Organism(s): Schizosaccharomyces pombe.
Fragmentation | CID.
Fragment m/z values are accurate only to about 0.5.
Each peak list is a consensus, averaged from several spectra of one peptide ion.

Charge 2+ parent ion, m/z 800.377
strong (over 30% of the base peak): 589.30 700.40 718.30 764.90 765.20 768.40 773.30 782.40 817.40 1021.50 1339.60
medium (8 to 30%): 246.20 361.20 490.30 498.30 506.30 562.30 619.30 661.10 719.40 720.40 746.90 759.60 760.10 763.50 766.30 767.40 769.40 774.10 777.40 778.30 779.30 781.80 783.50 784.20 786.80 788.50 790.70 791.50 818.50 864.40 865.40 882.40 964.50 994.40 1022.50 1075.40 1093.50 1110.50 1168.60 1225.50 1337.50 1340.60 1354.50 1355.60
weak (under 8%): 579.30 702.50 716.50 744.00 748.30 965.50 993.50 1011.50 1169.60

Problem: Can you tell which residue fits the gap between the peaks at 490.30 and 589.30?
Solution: The separation is 99.00, consistent with valine (V) at residue mass 99.07.

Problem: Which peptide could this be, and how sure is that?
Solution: LM[+15.9949]NGFGFVEVEDAR (confidence 99%)

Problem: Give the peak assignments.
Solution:
246.20	y2
361.20	y3
490.30	y4
562.30	b5-NH3
579.30	b5
589.30	y5
619.30	b6-NH3
718.30	y6
719.40	y6 isotope
744.00	y13^2+
791.50	p-H2O^2+
817.40	y7
818.50	y7 isotope
864.40	b8-H2O
865.40	b8-NH3
882.40	b8
964.50	y8
965.50	y8 isotope
993.50	b9-H2O
994.40	b9-NH3
1011.50	b9
1021.50	y9
1022.50	y9 isotope
1093.50	b10-NH3
1110.50	b10
1168.60	y10
1169.60	y10 isotope
1225.50	y11
1337.50	b12-NH3
1339.60	y12
1340.60	y12 isotope
1354.50	b12
1355.60	b12 isotope

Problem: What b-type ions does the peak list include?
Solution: b5, b8, b9, b10 and b12.

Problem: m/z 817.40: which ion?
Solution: The peak at m/z 817.40 is y7: the last 7 residues (VEVEDAR), charge 1+.

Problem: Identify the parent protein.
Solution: Pre-mRNA-splicing factor srp2 (srp2, P78814), residues 35 to 48.